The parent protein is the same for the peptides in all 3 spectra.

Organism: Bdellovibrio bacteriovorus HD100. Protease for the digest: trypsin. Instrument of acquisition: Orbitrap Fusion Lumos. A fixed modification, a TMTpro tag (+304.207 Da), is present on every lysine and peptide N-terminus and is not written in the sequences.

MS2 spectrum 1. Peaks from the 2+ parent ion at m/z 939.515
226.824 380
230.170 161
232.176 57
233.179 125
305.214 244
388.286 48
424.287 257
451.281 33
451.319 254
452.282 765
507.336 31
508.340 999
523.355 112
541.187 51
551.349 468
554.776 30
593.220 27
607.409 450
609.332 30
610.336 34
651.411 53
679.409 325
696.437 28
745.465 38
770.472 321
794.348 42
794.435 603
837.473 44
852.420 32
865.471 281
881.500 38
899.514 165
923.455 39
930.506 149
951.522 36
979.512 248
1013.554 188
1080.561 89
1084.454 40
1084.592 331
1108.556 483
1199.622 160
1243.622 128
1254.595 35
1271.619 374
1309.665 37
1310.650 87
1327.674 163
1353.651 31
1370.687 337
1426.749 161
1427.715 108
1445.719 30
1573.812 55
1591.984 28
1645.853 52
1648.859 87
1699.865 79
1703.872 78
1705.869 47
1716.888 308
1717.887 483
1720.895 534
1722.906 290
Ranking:
* FVQDANEYVGK - 99%
Interpreted peaks: 508.340: y2, 452.282: b1, 794.435: b4, 1108.556: b7, 551.349: b2, 607.409: y3, 1271.619: b8, 1370.687: b9, 1084.592: y7, 679.409: b3, 770.472: y4, 865.471: b5, 424.287: a1, 451.319: y1, 979.512: b6, 305.214: intact tag, 1013.554: y6, 899.514: y5, 1327.674: y9, 1426.749: y10, 1199.622: y8, 930.506: precursor-H2O++, 1243.622: a8, 523.355: a2, 1427.715: b10, 1080.561: a7, 1310.650: y9-NH3, 651.411: a3, 837.473: a5, 881.500: y5-H2O, 1309.665: y9-H2O, 951.522: a6, 1254.595: b8-NH3, 1353.651: b9-NH3

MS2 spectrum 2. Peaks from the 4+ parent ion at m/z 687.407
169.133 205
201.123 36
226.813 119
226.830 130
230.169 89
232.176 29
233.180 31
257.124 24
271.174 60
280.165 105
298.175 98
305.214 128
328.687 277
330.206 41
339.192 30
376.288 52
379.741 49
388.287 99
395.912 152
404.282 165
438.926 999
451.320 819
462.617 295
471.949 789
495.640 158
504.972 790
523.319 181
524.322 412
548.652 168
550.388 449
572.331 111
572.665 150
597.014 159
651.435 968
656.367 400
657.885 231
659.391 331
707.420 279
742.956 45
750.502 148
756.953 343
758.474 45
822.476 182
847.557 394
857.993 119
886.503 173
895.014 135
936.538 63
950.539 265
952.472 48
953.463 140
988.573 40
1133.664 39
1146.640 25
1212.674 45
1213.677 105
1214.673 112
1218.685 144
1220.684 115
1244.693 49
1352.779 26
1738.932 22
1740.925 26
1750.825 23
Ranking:
* VHDPKEVVMAGQPVTVK - 99%
Interpreted peaks: 438.926: b6+++, 651.435: y3, 451.320: y1, 504.972: b8+++, 471.949: b7+++, 550.388: y2, 656.367: b3, 847.557: y5, 756.953: b8++, 707.420: b7++, 328.687: b3++, 950.539: b12++, 657.885: b6++, 822.476: b9++, 886.503: b11++, 548.652: b9+++, 404.282: b1, 395.912: b5+++, 572.665: b10+++ isotope, 750.502: y4, 305.214: intact tag, 857.993: b10++, 572.331: b10+++, 280.165: internal PVT-H2O, 298.175: internal PVT, 271.174: b2++, 376.288: a1, 758.474: internal PKEV, 201.123: internal VT, 257.124: internal AGQ

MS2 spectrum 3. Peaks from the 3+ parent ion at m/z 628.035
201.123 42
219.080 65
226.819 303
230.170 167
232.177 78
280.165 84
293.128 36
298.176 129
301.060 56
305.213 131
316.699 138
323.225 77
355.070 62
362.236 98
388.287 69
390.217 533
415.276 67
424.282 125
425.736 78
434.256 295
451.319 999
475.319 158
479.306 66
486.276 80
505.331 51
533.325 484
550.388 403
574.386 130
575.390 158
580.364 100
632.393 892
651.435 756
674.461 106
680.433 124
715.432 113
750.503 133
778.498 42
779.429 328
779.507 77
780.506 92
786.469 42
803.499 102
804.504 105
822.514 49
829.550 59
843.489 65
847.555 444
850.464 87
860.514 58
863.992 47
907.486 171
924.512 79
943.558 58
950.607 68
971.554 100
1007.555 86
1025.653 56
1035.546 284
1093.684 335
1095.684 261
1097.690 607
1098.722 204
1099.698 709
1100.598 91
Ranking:
* EVVM(ox)AGQPVTVK - 99%
Interpreted peaks: 451.319: y1, 632.393: b3, 651.435: y3, 533.325: b2, 847.555: y5, 550.388: y2, 779.429: b4, 434.256: b1, 1035.546: b7, 907.486: b6, 750.503: y4, 305.213: intact tag, 298.176: internal PVT, 424.282: y5++, 715.432: b4-CH4SO, 850.464: b5, 1007.555: a7, 280.165: internal PVT-H2O, 415.276: y5-H2O++, 479.306: y6-H2O++, 219.080: internal M(ox)A, 843.489: b6-CH4SO, 829.550: y5-H2O, 505.331: a2, 786.469: b5-CH4SO, 201.123: internal VT

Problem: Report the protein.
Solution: 30S ribosomal protein S1 (B9G79_12765, A0A1Z3NA98).

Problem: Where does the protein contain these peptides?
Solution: FVQDANEYVGK (154-164), VHDPKEVVMAGQPVTVK (243-259), EVVMAGQPVTVK (248-259).

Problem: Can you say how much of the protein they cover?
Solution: The sequence coverage is 28 of 398 residues, equal to 7%.